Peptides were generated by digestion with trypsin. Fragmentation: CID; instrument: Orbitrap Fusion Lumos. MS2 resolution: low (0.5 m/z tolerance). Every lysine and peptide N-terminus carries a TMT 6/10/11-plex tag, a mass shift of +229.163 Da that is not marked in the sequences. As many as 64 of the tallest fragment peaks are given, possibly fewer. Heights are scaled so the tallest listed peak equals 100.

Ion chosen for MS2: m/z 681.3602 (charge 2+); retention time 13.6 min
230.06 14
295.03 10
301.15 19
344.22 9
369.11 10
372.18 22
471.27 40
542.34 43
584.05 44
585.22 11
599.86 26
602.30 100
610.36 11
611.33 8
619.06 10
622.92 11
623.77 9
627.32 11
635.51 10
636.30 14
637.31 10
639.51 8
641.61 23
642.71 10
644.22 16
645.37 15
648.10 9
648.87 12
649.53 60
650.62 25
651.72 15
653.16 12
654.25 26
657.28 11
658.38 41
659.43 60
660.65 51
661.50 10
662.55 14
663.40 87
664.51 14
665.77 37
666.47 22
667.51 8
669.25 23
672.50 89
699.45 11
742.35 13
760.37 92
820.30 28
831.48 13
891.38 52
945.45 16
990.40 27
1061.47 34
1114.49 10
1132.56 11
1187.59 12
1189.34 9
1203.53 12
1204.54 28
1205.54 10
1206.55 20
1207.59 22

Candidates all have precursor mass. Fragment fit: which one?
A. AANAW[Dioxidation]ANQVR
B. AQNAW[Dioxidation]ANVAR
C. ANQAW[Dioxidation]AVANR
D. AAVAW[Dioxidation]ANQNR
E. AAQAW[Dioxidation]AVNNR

It's D: AAVAW[Dioxidation]ANQNR.

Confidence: 0.90
Peak identities: 602.30 (y5+); 760.37 (b5+); 672.50 (parent-H2O++); 891.38 (y7+); 542.34 (b4+); 471.27 (b3+); 1061.47 (y9+); 820.30 (y6+); 990.40 (y8+); 372.18 (b2+); 301.15 (b1+); 945.45 (b7+); 742.35 (b5-H2O+); 831.48 (b6+); 1187.59 (b9+); 344.22 (a2+)